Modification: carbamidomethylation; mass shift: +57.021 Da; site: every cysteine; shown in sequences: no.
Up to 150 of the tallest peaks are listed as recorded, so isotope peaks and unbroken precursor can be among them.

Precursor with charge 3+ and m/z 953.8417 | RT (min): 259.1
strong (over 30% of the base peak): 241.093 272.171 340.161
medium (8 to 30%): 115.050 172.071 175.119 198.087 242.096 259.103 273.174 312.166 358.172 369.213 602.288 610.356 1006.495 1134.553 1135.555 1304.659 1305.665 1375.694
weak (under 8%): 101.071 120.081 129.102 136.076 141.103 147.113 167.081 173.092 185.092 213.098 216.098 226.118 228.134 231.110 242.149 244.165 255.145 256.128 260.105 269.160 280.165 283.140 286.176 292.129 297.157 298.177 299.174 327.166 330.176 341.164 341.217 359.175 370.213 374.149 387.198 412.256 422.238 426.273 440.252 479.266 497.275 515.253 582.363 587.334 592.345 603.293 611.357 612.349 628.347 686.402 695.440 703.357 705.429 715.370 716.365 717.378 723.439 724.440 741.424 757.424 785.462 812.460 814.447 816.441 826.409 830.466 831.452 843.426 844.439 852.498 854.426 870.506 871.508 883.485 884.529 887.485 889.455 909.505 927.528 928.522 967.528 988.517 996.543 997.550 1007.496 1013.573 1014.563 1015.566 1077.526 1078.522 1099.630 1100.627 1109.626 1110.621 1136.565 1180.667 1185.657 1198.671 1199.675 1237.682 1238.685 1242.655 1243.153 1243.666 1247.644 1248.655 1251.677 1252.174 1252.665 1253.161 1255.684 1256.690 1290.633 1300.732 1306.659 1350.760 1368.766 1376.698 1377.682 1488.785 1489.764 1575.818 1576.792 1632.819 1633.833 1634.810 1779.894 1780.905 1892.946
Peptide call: [Carbamyl]-AGSVPSLAAGLLFGSLAGLGAYQLSQDPR (0.99)
Mods: carbamylation on the N-terminus
Formula: C127H203N35O40
Calculated mass: 2858.4927 Da
Species: Homo sapiens
Measured neutral mass: 2858.503 Da
Order not fixed by the main ion series: P5-G10
Ion assignments: 101.071 [imm. Q], 115.050 [b1], 120.081 [imm. F], 136.076 [imm. Y], 167.081 [PS-H2O internal], 172.071 [b2], 175.119 [y1], 185.092 [PS internal], 198.087 [SQ-H2O internal], 216.098 [SQ internal], 228.134 [GLG internal], 231.110 [a3], 241.093 [b3-H2O], 242.096 [b3-H2O 13C], 242.149 [QL internal], 255.145 [y2-NH3], 259.103 [b3], 260.105 [b3 13C], 272.171 [y2], 273.174 [y2 13C], 280.165 [PSL-H2O internal], 292.129 [YQ internal], 298.177 [PSL internal], 330.176 [a4], 340.161 [b4-H2O], 341.164 [b4-H2O 13C], 358.172 [b4], 359.175 [b4 13C], 369.213 [PSLA internal], 370.213 [PSLA internal 13C], 387.198 [y3], 440.252 [PSLAA internal], 497.275 [PSLAAG internal], 515.253 [y4], 602.288 [y5], 603.293 [y5 13C], 715.370 [y6], 826.409 [y7-NH3], 843.426 [y7], 854.426 [b10], 967.528 [b11], 1006.495 [y8], 1007.496 [y8 13C], 1077.526 [y9], 1078.522 [y9 13C], 1134.553 [y10], 1135.555 [y10 13C], 1136.565 [y10 13C2], 1242.655 [y25-H2O^2+], 1243.153 [y25-H2O^2+ 13C], 1243.666 [y25-H2O^2+ 13C2], 1247.644 [y11], 1248.655 [y11 13C], 1251.677 [y25^2+], 1252.174 [y25^2+ 13C], 1252.665 [y25^2+ 13C2], 1253.161 [y25^2+ 13C3], 1304.659 [y12], 1305.665 [y12 13C], 1306.659 [y12 13C2], 1375.694 [y13], 1376.698 [y13 13C], 1488.785 [y14], 1575.818 [y15], 1632.819 [y16], 1633.833 [y16 13C], 1779.894 [y17], 1780.905 [y17 13C]

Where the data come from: Derived from Homo sapiens. Sample details: material: cell line; strain: KURAMOCHI. Enzyme: trypsin. Precursors were fragmented using HCD.